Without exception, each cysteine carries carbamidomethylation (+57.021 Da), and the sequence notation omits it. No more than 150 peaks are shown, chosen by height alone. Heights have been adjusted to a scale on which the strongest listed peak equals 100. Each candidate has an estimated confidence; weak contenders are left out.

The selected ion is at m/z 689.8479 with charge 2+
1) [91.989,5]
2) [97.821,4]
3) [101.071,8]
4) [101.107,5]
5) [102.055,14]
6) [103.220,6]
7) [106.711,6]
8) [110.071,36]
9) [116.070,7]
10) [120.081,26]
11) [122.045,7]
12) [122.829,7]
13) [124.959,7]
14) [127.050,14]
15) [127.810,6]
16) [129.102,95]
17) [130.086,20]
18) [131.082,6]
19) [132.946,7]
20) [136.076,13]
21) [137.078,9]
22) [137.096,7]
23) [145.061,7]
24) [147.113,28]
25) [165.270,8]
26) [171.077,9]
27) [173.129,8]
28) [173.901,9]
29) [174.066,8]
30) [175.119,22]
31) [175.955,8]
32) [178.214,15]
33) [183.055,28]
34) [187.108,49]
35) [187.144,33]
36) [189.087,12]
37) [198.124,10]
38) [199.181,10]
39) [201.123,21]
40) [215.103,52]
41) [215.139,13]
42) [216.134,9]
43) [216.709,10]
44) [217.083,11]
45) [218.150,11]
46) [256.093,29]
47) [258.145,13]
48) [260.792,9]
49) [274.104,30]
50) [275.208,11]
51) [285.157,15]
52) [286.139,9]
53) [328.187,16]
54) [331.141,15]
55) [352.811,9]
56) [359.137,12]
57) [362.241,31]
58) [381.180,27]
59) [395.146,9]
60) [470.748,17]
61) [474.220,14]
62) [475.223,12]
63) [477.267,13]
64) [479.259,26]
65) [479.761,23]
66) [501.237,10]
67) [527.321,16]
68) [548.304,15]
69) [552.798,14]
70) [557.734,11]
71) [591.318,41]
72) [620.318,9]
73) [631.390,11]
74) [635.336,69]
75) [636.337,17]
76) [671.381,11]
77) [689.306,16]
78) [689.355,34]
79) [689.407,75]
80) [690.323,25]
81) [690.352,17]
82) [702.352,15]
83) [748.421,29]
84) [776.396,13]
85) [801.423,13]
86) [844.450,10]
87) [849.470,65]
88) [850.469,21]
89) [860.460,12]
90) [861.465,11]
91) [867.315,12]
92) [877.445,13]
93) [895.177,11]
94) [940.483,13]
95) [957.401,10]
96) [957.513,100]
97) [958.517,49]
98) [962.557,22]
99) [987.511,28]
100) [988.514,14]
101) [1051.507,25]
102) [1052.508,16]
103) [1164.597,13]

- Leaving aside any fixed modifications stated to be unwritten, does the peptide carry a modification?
  Yes - oxidation on M12.

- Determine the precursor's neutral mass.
  The neutral mass is 1377.681 Da, from (m/z − 1.00728) × 2.

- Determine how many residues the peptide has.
  Peptide length = 13 residues.

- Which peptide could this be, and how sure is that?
  DVLSSTGQPISM(ox)K [firm]

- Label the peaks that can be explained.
  Q immonium (101.071) | K immonium (101.107) | y1-H2O (129.102) | y1-NH3 (130.086) | y1 (147.113) | a2 (187.108) | b2 (215.103) | b3 (328.187) | y3 (381.180) | y5-CH4SO (527.321) | y5 (591.318) | y6-NH3 (702.352) | y7 (776.396) | y8 (877.445) | y10-CH4SO (987.511) | y10-CH4SO iso1 (988.514) | y10 (1051.507) | y10 iso1 (1052.508) | y11 (1164.597)